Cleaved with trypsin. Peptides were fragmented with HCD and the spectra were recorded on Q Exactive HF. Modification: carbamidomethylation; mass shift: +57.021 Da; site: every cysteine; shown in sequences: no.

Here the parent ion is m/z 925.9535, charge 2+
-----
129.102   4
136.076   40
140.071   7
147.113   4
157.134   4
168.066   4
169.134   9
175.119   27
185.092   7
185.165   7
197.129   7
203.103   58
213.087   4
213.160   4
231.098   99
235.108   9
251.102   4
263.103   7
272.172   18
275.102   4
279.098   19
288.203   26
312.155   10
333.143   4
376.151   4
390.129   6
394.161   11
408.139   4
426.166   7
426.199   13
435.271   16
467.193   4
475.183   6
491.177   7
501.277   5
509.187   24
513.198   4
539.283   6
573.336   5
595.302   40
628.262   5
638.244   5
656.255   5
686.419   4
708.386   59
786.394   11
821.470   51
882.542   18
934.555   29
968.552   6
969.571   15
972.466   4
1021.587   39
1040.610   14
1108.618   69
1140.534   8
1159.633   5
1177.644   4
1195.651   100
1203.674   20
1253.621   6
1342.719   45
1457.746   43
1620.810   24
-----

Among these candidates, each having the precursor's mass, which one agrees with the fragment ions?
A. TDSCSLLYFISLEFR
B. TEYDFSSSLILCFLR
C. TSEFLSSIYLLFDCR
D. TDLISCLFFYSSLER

B, peptide TEYDFSSSLILCFLR.

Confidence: high
Annotated peaks:
m/z 1195.651: y10
m/z 231.098: b2
m/z 1108.618: y9
m/z 708.386: y5
m/z 203.103: a2
m/z 821.470: y6
m/z 1342.719: y11
m/z 1457.746: y12
m/z 136.076: immonium Y
m/z 595.302: y4
m/z 1021.587: y8
m/z 934.555: y7
m/z 175.119: y1
m/z 288.203: y2
m/z 1620.810: y13
m/z 509.187: b4
m/z 279.098: int. YD
m/z 435.271: y3
m/z 394.161: b3
m/z 235.108: int. FS
m/z 426.166: int. YDF
m/z 263.103: int. DF
m/z 491.177: b4-H2O
m/z 390.129: int. EYD-H2O
m/z 656.255: b5
m/z 628.262: a5
m/z 638.244: b5-H2O
m/z 251.102: int. YD-CO
m/z 1177.644: y10-H2O
m/z 213.087: b2-H2O
m/z 408.139: int. EYD
m/z 376.151: b3-H2O
m/z 513.198: int. YDFS
Looks chimeric with: VLTM[+15.9949]DLHADQIQGFFDIPVDNIYASPVLLGDLR/4 at m/z 926.23, with b2 213.160, y5 573.336, y6 686.419, y8 882.542, y9 969.571, y10 1040.610, b10 1140.534, y11 1203.674, b11 1253.621